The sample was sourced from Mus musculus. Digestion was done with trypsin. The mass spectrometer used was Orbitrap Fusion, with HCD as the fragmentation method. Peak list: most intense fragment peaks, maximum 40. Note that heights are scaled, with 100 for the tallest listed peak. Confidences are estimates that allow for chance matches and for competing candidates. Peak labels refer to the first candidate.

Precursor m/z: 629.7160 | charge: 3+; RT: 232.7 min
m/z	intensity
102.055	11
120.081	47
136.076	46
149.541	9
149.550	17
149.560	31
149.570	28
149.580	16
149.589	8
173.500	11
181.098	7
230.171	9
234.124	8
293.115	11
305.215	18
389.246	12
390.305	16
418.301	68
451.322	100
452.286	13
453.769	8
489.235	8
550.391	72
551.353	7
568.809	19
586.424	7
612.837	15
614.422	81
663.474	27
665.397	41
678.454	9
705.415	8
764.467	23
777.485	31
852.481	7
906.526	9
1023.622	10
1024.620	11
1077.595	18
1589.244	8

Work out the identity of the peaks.
| m/z | ion |
|---|---|
| 102.055 | imm. E |
| 120.081 | imm. F |
| 136.076 | imm. Y |
| 293.115 | YE internal |
| 305.215 | cleaved tag |
| 390.305 | a(1) |
| 418.301 | b(1) |
| 451.322 | y(1) |
| 489.235 | PVYE internal |
| 550.391 | y(2) |
| 586.424 | a(3) |
| 614.422 | b(3) |
| 663.474 | y(3) |
| 777.485 | b(4) |
| 906.526 | b(5) |
| 1077.595 | b(7) |

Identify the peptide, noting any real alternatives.
1) [TMTpro]-LPVYEGNFIVK[TMTpro] - probable, 90%

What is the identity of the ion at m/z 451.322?
m/z 451.322 is assigned as y(1), that is, the last residue (K), charge 1+.

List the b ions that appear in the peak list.
b1, b3, b4, b5 and b7.

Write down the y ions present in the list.
y1, y2 and y3.

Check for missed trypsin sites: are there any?
No site was missed.